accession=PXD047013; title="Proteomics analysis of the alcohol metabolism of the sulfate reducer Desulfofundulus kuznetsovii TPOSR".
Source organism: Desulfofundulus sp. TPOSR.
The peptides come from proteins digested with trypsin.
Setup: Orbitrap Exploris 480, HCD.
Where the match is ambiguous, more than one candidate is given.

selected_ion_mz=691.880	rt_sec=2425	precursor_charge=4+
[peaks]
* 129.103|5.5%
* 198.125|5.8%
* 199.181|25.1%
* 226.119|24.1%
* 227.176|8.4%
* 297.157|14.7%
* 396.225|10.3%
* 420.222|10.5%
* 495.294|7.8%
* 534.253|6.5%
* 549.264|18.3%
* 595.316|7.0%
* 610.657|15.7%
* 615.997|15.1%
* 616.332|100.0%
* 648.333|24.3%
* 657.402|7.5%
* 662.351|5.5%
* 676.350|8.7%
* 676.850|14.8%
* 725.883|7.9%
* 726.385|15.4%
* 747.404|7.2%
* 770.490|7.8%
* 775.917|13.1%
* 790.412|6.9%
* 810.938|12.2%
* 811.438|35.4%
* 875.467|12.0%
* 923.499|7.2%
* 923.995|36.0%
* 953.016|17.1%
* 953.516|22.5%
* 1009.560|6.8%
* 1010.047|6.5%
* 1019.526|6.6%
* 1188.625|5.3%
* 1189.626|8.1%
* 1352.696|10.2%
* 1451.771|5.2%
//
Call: VLAEKDPGKLPWGELGVDIVVESTGR (60%)
Measured neutral mass: 2763.491 Da
Annotated peaks: 420.222 -> y4, 549.264 -> y5, 648.333 -> y6, 747.404 -> y7, 811.438 -> b23+++, 953.016 -> b18++, 953.516 -> b18++ isotope, 1009.560 -> b19++